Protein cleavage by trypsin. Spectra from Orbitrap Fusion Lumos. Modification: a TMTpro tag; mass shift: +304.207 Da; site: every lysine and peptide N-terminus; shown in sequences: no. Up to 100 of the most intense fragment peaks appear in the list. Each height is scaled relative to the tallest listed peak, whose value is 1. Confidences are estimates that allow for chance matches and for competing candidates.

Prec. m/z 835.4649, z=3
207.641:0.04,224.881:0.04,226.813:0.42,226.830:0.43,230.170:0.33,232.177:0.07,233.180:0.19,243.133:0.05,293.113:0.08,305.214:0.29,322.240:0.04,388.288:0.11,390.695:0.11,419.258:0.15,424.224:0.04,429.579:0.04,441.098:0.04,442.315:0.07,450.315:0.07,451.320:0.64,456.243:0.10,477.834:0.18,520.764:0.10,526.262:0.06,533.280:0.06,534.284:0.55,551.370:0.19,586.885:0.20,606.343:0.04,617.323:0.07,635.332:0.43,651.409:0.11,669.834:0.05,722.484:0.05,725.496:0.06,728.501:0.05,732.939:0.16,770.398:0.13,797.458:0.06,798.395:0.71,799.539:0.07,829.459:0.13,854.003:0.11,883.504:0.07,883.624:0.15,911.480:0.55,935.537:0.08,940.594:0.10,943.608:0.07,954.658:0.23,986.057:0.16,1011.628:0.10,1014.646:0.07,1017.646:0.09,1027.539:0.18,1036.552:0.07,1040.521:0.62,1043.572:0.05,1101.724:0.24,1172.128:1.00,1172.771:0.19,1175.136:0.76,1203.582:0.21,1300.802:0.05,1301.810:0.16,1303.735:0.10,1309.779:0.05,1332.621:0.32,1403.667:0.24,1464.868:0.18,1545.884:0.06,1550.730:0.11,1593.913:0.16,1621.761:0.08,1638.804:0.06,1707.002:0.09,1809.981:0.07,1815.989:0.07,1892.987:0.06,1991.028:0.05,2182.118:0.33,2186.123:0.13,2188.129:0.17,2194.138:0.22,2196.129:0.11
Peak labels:
internal LE	243.13
internal EY	293.11
cleaved tag	305.21
b_1+	419.26
y_2++	442.32
y_1+	451.32
y_3++	477.83
b_2+	534.28
y_4++	551.37
y_5++	586.89
b_3-H2O+	617.32
b_3+	635.33
y_6++	651.41
y_7++	732.94
a_4+	770.40
y_8++	797.46
b_4+	798.40
precursor-H2O+++	829.46
y_9++	854.00
y_2+	883.62
b_5+	911.48
y_10++	935.54
y_3+	954.66
y_11++	986.06
b_12++	1027.54
b_6+	1040.52
y_12++	1043.57
y_4+	1101.72
y_5+	1172.77
b_7+	1203.58
y_6+	1301.81
b_8+	1332.62
b_9+	1403.67
y_7+	1464.87
b_10+	1550.73
y_8+	1593.91
b_11+	1621.76
y_9+	1707.00
Likeliest peptide: NDTYLEYEAFAKK - 99%
Mods: only the fixed ones | Error: -2.1 ppm | Explained intensity: 56% | Bond coverage: 12 of 12 | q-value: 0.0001 | Stretches of unproven order: none